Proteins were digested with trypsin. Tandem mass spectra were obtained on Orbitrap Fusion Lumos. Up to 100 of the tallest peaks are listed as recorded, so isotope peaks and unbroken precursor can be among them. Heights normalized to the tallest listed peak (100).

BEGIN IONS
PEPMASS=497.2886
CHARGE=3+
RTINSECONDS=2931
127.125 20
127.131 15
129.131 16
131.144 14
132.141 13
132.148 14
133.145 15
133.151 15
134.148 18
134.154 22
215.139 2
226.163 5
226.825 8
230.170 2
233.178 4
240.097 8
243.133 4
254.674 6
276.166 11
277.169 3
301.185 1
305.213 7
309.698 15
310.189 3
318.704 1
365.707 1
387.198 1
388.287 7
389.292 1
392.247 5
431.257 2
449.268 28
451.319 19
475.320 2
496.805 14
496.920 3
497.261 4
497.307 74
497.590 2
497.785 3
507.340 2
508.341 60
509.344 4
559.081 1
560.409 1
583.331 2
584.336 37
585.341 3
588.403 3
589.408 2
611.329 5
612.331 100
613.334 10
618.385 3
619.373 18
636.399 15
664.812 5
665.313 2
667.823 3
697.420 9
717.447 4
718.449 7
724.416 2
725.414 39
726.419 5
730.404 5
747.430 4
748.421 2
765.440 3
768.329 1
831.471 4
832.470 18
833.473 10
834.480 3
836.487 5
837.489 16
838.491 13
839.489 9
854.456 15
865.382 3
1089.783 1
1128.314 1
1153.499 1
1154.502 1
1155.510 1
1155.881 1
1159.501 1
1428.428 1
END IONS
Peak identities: reporter at 127.13 | reporter at 127.13 | reporter at 129.13 | reporter at 131.14 | reporter at 132.14 | reporter at 132.15 | reporter at 133.15 | reporter at 133.15 | reporter at 134.15 | reporter at 134.15 | internal-LE-CO at 215.14 | y1²⁺ at 226.16 | internal-LE at 243.13 | y2²⁺ at 254.67 | intact tag at 305.21 | y3-NH3²⁺ at 310.19 | y3²⁺ at 318.70 | b1 at 392.25 | b2-H2O at 431.26 | b2 at 449.27 | y1 at 451.32 | y2 at 508.34 | y2 13C at 509.34 | a3 at 584.34 | a3 13C at 585.34 | b3 at 612.33 | b3 13C at 613.33 | y3-H2O at 618.39 | y3-NH3 at 619.37 | y3 at 636.40 | a4 at 697.42 | b4 at 725.41 | b4 13C at 726.42 | y4-H2O at 747.43 | y4-NH3 at 748.42 | y4 at 765.44 | b5 at 854.46
Putative peptide: [TMTpro]-SGYLEQGK[TMTpro]
Estimated probability: 0.99
Elemental formula: C54[13C]14H110N12[15N]4O20 | Theoretical neutral mass: 1488.8433 Da | Mass error: +0.4 ppm | Intensity explained: 66% | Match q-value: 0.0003 | Stretches of unproven order: none